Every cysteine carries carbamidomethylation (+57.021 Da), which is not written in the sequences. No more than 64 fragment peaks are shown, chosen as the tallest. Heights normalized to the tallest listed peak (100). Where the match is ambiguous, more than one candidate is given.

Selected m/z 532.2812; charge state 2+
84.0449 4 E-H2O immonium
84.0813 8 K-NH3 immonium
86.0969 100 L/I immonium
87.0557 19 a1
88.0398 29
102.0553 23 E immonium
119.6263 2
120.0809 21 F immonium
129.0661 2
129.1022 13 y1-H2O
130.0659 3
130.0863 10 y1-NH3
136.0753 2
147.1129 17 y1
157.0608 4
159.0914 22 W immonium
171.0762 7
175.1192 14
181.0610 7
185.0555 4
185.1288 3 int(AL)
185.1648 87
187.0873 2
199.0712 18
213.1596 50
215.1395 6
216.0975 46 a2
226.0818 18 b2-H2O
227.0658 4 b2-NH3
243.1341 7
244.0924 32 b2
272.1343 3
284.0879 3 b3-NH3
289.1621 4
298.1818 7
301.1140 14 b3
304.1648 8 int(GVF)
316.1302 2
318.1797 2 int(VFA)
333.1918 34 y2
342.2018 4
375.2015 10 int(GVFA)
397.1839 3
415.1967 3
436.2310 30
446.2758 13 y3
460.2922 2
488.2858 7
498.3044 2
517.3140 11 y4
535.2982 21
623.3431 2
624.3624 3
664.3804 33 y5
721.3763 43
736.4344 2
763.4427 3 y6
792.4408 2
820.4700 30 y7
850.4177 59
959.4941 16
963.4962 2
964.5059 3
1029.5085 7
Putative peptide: NEGVFALWK (99%)
Error: -1.9 ppm
Cleavages seen: 7 of 8
Species: Nematostella vectensis
Neutral mass: 1062.548 Da
Order not shown by the fragments: N1-E2

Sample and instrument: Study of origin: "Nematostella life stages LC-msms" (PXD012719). The sample was sourced from Nematostella vectensis. Digestion was done with trypsin. Data were collected on Q Exactive. The peak lists were processed by MaxQuant, which moves fragments of known charge to their 1+ m/z.